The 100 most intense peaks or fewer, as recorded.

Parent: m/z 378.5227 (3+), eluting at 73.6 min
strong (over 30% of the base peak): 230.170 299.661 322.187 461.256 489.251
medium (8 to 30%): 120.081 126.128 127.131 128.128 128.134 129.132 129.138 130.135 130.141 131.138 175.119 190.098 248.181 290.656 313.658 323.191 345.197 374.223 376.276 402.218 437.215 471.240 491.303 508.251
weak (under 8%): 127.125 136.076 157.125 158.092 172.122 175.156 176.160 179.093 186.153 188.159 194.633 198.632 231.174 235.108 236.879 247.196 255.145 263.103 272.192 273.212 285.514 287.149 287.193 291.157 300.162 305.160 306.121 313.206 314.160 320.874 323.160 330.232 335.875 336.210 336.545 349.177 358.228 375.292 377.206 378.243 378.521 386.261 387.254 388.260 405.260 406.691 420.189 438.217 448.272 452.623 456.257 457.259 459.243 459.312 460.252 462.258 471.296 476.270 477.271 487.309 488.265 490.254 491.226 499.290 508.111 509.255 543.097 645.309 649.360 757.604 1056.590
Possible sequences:
1) [TMT6plex]-DGSHADFR	almost certain, 99%
Cleavages seen: 7 of 7 | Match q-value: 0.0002 | Protein: RNA-binding protein 6 (RBM6, P78332) | Residues: 189-196 | Species: Homo sapiens
Annotation:
120.081	imm F
126.128	reporter ion
127.125	reporter ion
127.131	reporter ion
128.128	reporter ion
128.134	reporter ion
129.132	reporter ion
129.138	reporter ion
130.135	reporter ion
130.141	reporter ion
131.138	reporter ion
158.092	y1-NH3
175.119	y1
230.170	tag ion
231.174	tag ion M+1
235.108	int(DF-CO)
263.103	int(DF)
305.160	y2-NH3
313.658	b4^2
314.160	b4^2 M+1
322.187	y2
323.160	y5^2
323.191	y2 M+1
345.197	b1
349.177	b5^2
374.223	a2
378.521	precursor^3
402.218	b2
406.691	b6^2
420.189	y3-NH3
437.215	y3
438.217	y3 M+1
461.256	a3
462.258	a3 M+1
471.240	b3-H2O
489.251	b3
490.254	b3 M+1
491.226	y4-NH3
508.251	y4
509.255	y4 M+1
645.309	y5

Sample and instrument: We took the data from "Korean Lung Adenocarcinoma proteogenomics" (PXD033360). organism=Homo sapiens. The enzyme used for digestion was trypsin. Instrument: Q Exactive; fragmentation: HCD.